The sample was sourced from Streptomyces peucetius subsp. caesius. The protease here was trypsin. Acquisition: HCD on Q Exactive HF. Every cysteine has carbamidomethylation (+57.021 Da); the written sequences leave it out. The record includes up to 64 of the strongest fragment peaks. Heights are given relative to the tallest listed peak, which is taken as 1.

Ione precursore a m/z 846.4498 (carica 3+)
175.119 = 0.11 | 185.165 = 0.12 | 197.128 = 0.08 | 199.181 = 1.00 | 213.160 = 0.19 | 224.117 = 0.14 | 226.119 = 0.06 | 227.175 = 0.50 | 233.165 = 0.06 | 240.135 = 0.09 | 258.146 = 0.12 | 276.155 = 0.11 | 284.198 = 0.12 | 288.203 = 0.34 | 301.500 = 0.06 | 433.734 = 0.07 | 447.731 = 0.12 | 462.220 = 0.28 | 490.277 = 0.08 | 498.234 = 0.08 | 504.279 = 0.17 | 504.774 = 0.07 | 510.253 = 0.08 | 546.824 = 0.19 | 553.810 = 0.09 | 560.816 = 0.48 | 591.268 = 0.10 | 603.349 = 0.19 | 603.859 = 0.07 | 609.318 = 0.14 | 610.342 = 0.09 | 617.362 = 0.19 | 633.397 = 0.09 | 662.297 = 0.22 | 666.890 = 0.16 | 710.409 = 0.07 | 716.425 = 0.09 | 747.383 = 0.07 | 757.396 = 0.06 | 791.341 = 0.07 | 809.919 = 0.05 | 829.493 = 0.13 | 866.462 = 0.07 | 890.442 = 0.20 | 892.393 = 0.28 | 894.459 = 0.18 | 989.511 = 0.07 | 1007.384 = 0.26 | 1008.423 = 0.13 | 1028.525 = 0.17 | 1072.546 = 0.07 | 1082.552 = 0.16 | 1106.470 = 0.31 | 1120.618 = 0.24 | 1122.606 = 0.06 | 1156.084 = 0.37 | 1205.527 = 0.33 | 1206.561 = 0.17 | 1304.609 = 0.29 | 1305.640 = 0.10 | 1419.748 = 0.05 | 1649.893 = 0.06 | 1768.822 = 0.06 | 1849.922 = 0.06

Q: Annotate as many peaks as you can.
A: 276.155 is y2, 462.220 is y4, 591.268 is y5, 662.297 is y6, 791.341 is y7, 892.393 is y8, 1106.470 is y10, 1304.609 is y12, 989.511 is y18++, 1082.552 is y20++, 1156.084 is y21++, 227.175 is b2, 829.493 is b7, 1120.618 is b10, 560.816 is b10++, 617.362 is b11++, 666.890 is b12++, 716.425 is b13++, 258.146 is y2-H2O, 199.181 is a2, 185.165 is int(IV-CO), 213.160 is int(IV)

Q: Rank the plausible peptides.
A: ILFGELRPGHIVVVDTEAEGEEK
Confidence: confident, 99%

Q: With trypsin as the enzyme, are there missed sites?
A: There are none.

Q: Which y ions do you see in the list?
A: y2, y4, y5, y6, y7, y8, y10, y12, y18, y20 and y21.

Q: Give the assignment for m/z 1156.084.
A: At m/z 1156.084 the ion is y21++, which denotes the last 21 residues (FGELRPGHIVVVDTEAEGEEK), charge 2+.

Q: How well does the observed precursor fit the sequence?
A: Referenced to the computed m/z of 846.4464, the error is +4.0 ppm.